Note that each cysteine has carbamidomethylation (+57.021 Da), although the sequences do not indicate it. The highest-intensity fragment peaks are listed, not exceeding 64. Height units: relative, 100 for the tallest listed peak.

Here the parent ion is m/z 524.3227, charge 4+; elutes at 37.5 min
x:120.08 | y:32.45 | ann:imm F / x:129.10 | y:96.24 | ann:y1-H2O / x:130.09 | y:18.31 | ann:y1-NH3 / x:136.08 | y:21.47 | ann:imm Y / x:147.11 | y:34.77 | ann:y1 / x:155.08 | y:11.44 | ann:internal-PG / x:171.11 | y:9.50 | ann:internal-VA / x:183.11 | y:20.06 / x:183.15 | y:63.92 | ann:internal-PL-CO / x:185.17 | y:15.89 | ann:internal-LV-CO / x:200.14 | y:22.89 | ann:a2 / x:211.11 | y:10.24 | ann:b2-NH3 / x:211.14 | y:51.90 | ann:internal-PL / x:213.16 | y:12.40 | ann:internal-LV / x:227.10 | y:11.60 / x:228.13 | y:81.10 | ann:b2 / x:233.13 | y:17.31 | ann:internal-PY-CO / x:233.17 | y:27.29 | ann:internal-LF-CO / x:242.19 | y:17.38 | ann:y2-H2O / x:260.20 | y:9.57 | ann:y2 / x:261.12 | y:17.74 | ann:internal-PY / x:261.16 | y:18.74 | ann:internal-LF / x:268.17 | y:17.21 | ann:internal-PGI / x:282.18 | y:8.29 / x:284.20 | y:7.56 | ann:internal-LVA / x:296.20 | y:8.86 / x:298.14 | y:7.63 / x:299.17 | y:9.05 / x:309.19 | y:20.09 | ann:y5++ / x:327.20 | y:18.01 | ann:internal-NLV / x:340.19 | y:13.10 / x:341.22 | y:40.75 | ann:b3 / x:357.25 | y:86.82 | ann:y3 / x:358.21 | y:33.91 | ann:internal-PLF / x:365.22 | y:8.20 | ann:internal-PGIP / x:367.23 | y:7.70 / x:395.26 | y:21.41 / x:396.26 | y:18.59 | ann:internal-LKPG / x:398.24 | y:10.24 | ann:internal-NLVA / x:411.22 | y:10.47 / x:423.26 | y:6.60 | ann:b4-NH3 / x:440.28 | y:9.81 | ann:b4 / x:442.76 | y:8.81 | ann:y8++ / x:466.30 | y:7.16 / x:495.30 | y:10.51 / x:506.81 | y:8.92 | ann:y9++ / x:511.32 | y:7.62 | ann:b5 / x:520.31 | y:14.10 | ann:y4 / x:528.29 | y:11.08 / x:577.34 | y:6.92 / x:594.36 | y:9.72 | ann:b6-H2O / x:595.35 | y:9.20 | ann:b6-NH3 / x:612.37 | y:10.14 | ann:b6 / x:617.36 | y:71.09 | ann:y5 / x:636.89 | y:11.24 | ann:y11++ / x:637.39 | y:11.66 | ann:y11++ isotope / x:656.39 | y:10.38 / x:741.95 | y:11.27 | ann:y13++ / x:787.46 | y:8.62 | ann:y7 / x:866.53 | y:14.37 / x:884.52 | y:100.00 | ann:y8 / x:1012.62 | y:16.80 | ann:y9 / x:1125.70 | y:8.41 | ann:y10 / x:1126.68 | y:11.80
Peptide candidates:
  LNLVATPLFLKPGIPYPIK (99%)
Calculated monoisotopic mass: 2093.2653 Da | Precursor mass error: -1.7 ppm | Explained intensity: 86% | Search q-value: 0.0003 | Organism: Homo sapiens | Residues whose order the peaks leave open: L1-N2, P7-L8, G13-I14

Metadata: Sample organism: Homo sapiens. Serum diluted in 8 M urea, reduced (DTT), alkylated (IAA), trypsin digested, SepPak desalted; 500 ng on EASY-nLC 1200 with 40 cm C18 column, Q Exactive HF, data-dependent top-15 HCD. Recorded for this sample: material: cord blood serum; clinical group: HLA-conferred type 1 diabetes risk; time: birth. Proteins were subjected to digestion with trypsin. Tandem mass spectra were obtained on Q Exactive HF by means of HCD fragmentation.